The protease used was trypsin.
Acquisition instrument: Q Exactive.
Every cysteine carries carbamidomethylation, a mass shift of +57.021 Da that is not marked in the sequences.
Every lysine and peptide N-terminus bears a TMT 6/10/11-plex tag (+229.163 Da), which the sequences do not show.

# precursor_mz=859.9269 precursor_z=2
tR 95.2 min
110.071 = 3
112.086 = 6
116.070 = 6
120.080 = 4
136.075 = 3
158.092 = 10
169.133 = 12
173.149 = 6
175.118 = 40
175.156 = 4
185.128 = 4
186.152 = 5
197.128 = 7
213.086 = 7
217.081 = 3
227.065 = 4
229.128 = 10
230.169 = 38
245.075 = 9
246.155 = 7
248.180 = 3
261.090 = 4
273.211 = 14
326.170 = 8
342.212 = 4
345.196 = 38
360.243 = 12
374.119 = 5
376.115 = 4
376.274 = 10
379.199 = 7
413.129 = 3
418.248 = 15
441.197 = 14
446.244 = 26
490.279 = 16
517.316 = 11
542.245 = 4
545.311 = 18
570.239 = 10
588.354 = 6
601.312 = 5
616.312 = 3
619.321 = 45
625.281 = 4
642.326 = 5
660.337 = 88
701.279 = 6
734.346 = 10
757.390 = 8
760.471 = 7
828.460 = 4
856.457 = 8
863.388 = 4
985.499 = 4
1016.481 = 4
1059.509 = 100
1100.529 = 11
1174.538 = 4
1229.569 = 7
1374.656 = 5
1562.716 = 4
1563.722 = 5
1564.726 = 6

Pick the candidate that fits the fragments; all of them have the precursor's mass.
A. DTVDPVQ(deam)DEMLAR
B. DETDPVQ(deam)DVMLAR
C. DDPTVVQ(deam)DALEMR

A. Tally of matched b and y ions: 18 for A, 6 for B and 10 for C.

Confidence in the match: 0.99
Assigned peaks:
1059.51  y9
660.34  b4
619.32  y5
175.12  y1
230.17  intact tag
345.20  b1
446.24  b2
545.31  b3
490.28  y4
418.25  a2
441.20  int(DPVQ(deam))
169.13  int(PV-CO)
517.32  a3
1100.53  b8
158.09  y1-NH3
229.13  y2-NH3
734.35  y6
570.24  int(PVQ(deam)DE)
245.08  int(Q(deam)D)
856.46  b6
757.39  b5
326.17  int(PVQ(deam))
197.13  int(PV)
246.16  y2
213.09  int(DP)
1229.57  b9
112.09  immonium R-NH3
701.28  int(PVQ(deam)DEM)
642.33  b4-H2O
1374.66  y12
601.31  y5-H2O
374.12  int(Q(deam)DE)
261.09  int(EM)
863.39  y7
342.21  y3-NH3
828.46  a6
376.12  int(DEM)
1174.54  y10
985.50  b7
185.13  int(LA)
217.08  int(Q(deam)D-CO)